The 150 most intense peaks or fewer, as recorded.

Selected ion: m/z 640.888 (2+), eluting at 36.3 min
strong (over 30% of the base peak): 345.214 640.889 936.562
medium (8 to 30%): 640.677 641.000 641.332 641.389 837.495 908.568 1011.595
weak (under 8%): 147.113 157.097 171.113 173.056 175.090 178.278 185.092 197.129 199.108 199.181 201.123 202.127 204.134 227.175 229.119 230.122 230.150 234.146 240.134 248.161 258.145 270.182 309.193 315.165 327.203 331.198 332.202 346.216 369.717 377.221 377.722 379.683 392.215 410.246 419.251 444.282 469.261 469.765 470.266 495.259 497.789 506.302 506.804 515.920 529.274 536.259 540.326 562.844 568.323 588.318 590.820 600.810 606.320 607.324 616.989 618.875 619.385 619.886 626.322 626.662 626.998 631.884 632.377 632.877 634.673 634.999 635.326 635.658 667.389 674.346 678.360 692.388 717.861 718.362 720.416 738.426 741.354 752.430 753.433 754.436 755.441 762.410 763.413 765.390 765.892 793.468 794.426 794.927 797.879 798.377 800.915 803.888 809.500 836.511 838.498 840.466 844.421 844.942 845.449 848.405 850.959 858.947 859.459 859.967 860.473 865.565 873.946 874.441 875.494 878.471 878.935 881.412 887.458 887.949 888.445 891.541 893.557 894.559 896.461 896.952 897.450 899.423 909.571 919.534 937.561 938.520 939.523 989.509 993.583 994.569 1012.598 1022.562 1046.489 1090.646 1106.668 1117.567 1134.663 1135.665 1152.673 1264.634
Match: (+43.01)-LIPRNTVVPTK
Est. probability: 85%
Mods: carbamylation on the N-terminus
Molecular formula: C57H101N17O16
Monoisotopic mass: 1279.7612 Da
Matched intensity: 67%
Measured neutral mass: 1279.761 Da
Order taken from the database: P3-T6
Annotated peaks:
640.889,p(2+)
936.562,b8
345.214,y3
641.389,p(2+) 13C
908.568,a8
837.495,b7
1011.595,y9
937.561,b8 13C
147.113,y1
1134.663,b10
506.302,y9(2+)
327.203,y3-18
248.161,y2
631.884,p-18(2+)
444.282,y4
632.377,p-17(2+)
199.108,internal PT
201.123,internal TV
738.426,b6
909.571,a8 13C
157.097,b1
994.569,y9-17
562.844,y10(2+)
809.500,a7
667.389,internal PRNTVV
270.182,b2
346.216,y3 13C
838.498,b7 13C
919.534,b8-17
171.113,internal PT-28
1012.598,y9 13C
1135.665,b10 13C
1106.668,y10-18
230.150,y2-18
419.251,b7(2+)
497.789,y9-17(2+)
369.717,b6(2+)
202.127,internal TV 13C
197.129,internal VP
410.246,b7-18(2+)
506.804,y9(2+) 13C
568.323,internal PRNTV
720.416,b6-18
315.165,internal NTV
993.583,y9-18
632.877,p-17(2+) 13C

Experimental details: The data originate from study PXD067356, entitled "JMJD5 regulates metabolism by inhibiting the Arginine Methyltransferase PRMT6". Species in the dataset: Homo sapiens and Mus musculus. Recorded for this sample: genotype: JMJD5 catalytically dead mutant. Enzymatic digestion was performed using trypsin. Acquisition: HCD on Orbitrap Fusion Lumos.